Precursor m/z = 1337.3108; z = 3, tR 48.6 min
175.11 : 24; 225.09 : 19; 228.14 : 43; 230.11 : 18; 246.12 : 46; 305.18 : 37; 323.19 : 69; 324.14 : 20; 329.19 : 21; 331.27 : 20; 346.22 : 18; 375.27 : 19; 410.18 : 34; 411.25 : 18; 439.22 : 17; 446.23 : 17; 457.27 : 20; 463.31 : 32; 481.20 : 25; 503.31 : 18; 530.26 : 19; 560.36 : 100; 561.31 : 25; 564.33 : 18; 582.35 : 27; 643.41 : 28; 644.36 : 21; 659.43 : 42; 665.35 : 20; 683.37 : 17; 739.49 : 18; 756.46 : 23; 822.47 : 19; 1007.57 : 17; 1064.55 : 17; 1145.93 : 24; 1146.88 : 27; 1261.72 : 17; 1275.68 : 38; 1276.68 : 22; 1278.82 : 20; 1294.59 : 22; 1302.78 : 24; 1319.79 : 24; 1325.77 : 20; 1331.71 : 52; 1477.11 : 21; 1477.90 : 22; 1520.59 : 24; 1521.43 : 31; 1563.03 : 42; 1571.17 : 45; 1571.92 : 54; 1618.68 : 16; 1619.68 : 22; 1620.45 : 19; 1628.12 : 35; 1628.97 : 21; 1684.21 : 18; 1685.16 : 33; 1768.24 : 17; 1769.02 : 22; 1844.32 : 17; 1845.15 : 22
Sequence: NAHSATTWSGQYVGGAEARINTQW[Dioxidation]LLTSGTTEANAWK (confidence 30%)
Measured neutral mass: 4008.911 Da
Peak annotations:
b3-H2O+: 305.18
b3+: 323.19
b4+: 410.18
b5-H2O+: 463.31
b5+: 481.20
b6-H2O+: 564.33
b6+: 582.35
b7-H2O+: 665.35
b7+: 683.37
y10+: 1064.55
y12-NH3+: 1261.72
y23++: 1275.68
y12+: 1278.82
precursor-H2O+++: 1331.71
y29++: 1571.17
y34++: 1844.32

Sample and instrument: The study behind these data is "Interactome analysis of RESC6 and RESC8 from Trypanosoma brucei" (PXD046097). Sampled organism(s): Trypanosoma brucei. Conditions of this sample: strain: procyclic form 29-13; material: mitochondrial extract; extract: streptavidin pulldown of biotinylated proteins; genotype: RESC6-TurboID, RESC14 RNAi. The digesting enzyme was trypsin. Instrument: Orbitrap Fusion Lumos (fragmentation by HCD). Expect fragment mass errors of up to 0.5 m/z.